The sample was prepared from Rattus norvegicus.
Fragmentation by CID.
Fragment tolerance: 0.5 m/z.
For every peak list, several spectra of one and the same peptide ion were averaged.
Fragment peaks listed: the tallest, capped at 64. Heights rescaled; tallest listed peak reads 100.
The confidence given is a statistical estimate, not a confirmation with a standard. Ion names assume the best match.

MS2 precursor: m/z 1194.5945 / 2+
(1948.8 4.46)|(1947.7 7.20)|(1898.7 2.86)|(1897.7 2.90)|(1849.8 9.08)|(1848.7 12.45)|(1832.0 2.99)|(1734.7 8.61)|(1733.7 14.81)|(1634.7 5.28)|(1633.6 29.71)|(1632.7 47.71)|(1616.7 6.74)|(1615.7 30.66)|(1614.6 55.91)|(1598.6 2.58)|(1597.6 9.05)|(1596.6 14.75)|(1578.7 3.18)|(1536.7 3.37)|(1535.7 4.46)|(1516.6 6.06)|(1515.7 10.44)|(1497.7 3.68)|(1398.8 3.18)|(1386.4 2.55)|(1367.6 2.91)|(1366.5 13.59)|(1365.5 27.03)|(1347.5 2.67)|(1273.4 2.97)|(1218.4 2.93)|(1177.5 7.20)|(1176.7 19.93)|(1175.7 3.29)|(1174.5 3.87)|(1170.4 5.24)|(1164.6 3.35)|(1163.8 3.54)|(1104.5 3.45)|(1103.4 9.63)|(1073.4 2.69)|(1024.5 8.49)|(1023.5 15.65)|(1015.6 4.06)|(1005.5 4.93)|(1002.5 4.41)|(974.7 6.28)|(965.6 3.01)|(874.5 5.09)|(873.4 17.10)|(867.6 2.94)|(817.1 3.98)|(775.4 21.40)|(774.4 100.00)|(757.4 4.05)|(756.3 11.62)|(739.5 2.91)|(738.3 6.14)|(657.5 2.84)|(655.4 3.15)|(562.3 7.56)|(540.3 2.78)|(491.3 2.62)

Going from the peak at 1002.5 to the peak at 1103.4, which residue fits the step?
Peak-to-peak difference 100.9; matches threonine (T), residue mass 101.0.

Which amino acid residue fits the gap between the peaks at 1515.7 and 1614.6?
The residue mass of valine (V) is 99.1, which matches the gap of 98.9.

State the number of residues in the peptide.
A total of 22 residues.

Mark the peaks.
y4 at 491.3, y5 +A at 562.3, y7 +PD at 774.4, y8 +V at 873.4, y9 +E at 1002.5, y10 +T at 1103.4, y11 +D at 1218.4, y12 +F at 1365.5, y14 +GI at 1535.7, y15 +P at 1632.7, y16 +T at 1733.7, y17 +D at 1848.7, y18 +V at 1947.7, y20++ +VV at 1073.4, b5 at 540.3, b6 +D at 655.4, b7 +T at 756.3, b10 +PGI at 1023.5, b11 +F at 1170.4, b14 +DTE at 1515.7, b15 +V at 1614.6, b18 +PDA at 1897.7, y12-H2O at 1347.5, b7-H2O at 738.3, b10-H2O at 1005.5, b14-H2O at 1497.7, b15-H2O at 1596.6, b7 M+1 at 757.4, y7 M+1 at 775.4, y8 M+1 at 874.5, b10 M+1 at 1024.5, y10 M+1 at 1104.5, y12 M+1 at 1366.5, b14 M+1 at 1516.6, y14 M+1 at 1536.7, b15-H2O M+1 at 1597.6, b15 M+1 at 1615.7, y15 M+1 at 1633.6, y16 M+1 at 1734.7, y17 M+1 at 1849.8, b18 M+1 at 1898.7, y18 M+1 at 1948.8

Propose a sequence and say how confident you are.
ELVVVDTPGIFDTEVPDADTQK
Conf.: confident

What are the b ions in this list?
b5, b6, b7, b10, b11, b14, b15 and b18.